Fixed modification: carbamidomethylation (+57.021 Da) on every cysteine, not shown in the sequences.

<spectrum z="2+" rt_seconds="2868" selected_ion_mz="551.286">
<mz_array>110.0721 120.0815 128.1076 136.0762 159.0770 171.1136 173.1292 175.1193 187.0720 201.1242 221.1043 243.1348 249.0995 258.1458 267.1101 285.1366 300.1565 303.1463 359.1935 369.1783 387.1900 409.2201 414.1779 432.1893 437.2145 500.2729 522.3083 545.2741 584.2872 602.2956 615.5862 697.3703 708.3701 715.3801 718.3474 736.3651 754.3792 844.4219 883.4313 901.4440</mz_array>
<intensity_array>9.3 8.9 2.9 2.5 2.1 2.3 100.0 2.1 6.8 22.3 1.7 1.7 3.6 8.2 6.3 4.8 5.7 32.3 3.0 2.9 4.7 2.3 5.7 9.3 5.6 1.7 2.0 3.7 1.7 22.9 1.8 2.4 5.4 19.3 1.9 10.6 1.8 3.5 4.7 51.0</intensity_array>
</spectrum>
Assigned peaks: 110.0721 (H immonium), 120.0815 (F immonium), 159.0770 (int GE-CO), 171.1136 (int LG), 173.1292 (a2), 187.0720 (int GE), 201.1242 (b2), 243.1348 (int EL), 249.0995 (int EH-H2O), 258.1458 (b3), 267.1101 (int EH), 285.1366 (y2-H2O), 300.1565 (int LGE), 303.1463 (y2), 359.1935 (a4), 369.1783 (b4-H2O), 387.1900 (b4), 414.1779 (y3-H2O), 432.1893 (y3), 437.2145 (int GLEH), 500.2729 (b5), 545.2741 (y4), 584.2872 (y5-H2O), 602.2956 (y5), 697.3703 (y6-H2O), 715.3801 (y6), 844.4219 (y7), 883.4313 (y8-H2O), 901.4440 (y8)
ID: SLGELGLEHF (confident)
Chemical formula: C50H76N12O16; Calculated monoisotopic mass: 1100.5502 Da; Backbone bonds with an ion: 7 of 9; Protein's organism: Homo sapiens; Stretches of unproven order: S1-L2, H9-F10

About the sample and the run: The origin of the sample is Homo sapiens. Peptides were fragmented with HCD.